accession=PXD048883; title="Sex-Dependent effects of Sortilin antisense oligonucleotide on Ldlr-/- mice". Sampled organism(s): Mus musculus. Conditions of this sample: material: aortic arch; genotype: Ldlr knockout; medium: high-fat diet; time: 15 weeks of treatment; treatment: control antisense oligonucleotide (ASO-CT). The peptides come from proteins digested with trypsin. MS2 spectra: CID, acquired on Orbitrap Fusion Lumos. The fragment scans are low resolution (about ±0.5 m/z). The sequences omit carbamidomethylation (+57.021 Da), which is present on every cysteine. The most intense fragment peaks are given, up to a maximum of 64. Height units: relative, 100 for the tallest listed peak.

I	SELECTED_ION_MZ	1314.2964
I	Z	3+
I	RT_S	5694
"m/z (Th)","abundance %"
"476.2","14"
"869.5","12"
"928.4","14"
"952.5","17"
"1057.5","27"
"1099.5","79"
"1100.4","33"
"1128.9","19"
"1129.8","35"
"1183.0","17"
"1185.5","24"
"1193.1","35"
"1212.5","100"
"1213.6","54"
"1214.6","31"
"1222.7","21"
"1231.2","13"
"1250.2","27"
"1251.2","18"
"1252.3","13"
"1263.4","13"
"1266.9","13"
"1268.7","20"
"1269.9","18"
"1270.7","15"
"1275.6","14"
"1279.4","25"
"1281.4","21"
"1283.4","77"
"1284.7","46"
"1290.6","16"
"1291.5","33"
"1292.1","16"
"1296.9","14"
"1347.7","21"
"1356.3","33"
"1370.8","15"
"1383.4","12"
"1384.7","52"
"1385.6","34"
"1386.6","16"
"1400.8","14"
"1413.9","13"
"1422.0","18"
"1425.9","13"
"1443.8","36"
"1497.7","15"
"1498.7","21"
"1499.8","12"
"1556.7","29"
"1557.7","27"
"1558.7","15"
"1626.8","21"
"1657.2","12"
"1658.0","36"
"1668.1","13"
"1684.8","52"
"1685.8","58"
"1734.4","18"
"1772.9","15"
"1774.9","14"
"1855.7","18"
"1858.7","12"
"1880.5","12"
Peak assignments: 476.2 [y4]; 928.4 [y16^2]; 952.5 [y8]; 1057.5 [b9]; 1099.5 [y9]; 1100.4 [y9 iso1]; 1128.9 [y20^2]; 1185.5 [b10]; 1193.1 [y21^2]; 1212.5 [y10]; 1213.6 [y10 iso1]; 1222.7 [b21^2]; 1279.4 [b22^2]; 1283.4 [y11]; 1356.3 [b24-H2O^2]; 1384.7 [y12]; 1385.6 [y12 iso1]; 1422.0 [b25^2]; 1443.8 [b12]; 1497.7 [y13]; 1556.7 [b13]; 1557.7 [b13 iso1]; 1626.8 [y14]; 1657.2 [y29^2]; 1668.1 [b29^2]; 1684.8 [b14]; 1685.8 [b14 iso1]; 1774.9 [b31-H2O^2]; 1855.7 [y16]; 1858.7 [b16]
Rank 1: WVQTLSDQVQEELQSSQVTQELTALM[Oxidation]EDTMTEVK
Reliability: likely
Also possible: WVQTLSDQVQEELQSSQVTQELTALMEDTM[Oxidation]TEVK (unlikely)
From protein: Apolipoprotein E (Apoe, P08226)
Position in protein: 49-82
Measured neutral mass: 3939.867 Da